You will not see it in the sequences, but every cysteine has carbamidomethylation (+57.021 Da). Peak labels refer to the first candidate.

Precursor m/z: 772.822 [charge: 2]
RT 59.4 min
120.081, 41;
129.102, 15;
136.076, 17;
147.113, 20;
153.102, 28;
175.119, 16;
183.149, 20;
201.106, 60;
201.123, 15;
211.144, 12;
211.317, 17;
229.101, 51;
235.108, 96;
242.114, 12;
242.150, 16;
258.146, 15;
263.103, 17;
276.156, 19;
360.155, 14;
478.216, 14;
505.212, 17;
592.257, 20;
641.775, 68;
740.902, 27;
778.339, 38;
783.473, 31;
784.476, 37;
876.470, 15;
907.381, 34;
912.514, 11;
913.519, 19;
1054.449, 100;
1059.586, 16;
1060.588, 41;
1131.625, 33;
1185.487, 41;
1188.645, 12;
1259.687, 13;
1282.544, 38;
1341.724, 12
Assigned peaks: 147.113 (y1 +K); 276.156 (y2 +E); 478.216 (y4 +SD); 592.257 (y5 +N); 778.339 (y6 +W); 907.381 (y7 +E); 1054.449 (y8 +F); 1185.487 (y9 +M); 1282.544 (y10 +P); 641.775 (y10++); 263.103 (b2 +DF); 360.155 (b3 +P); 129.102 (y1-H2O); 258.146 (y2-H2O); 235.108 (a2); 201.106 (int PM-CO); 229.101 (int PM); 505.212 (int PMFE); 120.081 (imm F)
Ranking:
- DFPMFEWNSDEK, 0.99
Formula: C70H93N15O23S | Matched intensity: 63% | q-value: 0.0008 | Neutral mass: 1543.629 Da | Specificity: one end was not made by the enzyme | Order not shown by the fragments: D1-F2, S9-D10

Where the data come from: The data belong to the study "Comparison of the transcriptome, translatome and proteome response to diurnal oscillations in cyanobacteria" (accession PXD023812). Organism(s): Synechocystis sp. PCC 6803 substr. GT-I. Experimental condition: strain: PCC 6803 substrain GT-I; material: cells; medium: BG-11; setting: turbidostat photobioreactor, artificial day-night light regime, 7% CO2. The protease here was trypsin. Fragmentation by HCD; spectra measured on Q Exactive HF.